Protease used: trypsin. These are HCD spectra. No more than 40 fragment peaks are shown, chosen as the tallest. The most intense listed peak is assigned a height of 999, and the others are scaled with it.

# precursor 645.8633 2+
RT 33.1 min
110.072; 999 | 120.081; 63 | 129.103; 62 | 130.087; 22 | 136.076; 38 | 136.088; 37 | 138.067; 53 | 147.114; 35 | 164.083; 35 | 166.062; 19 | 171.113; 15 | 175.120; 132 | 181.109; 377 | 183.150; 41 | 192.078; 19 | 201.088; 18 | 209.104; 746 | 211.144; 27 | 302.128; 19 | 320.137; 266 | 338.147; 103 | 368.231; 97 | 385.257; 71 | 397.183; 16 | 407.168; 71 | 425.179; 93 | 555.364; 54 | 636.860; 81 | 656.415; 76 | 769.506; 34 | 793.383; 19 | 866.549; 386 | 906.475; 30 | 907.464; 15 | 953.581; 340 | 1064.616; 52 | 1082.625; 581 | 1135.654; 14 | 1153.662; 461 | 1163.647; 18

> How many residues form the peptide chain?
12 residues long.

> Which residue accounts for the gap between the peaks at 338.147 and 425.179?
A difference of 87.032 is observed; it matches serine (S), residue mass 87.032.

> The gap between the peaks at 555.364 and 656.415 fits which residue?
The distance between the peaks is 101.051, which fits the residue mass of threonine (T), 101.048.

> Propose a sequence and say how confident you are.
  HAESPITGLPIR (prob. 99%)

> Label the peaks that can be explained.
110.072 (imm(H)); 209.104 (b2); 1082.625 (y10); 1153.662 (y11); 866.549 (y8); 181.109 (a2); 953.581 (y9); 320.137 (b3-H2O); 175.120 (y1); 338.147 (b3); 368.231 (y3-NH3); 425.179 (b4); 636.860 (p-H2O++); 656.415 (y6); 385.257 (y3); 407.168 (b4-H2O); 555.364 (y5); 1064.616 (y10-H2O); 183.150 (internal PI-CO); 906.475 (b9); 211.144 (internal PI); 793.383 (b8); 201.088 (internal AE); 397.183 (a4); 171.113 (internal GL); 1135.654 (y11-H2O)

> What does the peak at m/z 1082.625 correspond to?
That's y10 at m/z 1082.625, in other words the last 10 residues (ESPITGLPIR), charge 1+.

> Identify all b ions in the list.
b2, b3, b4, b8 and b9.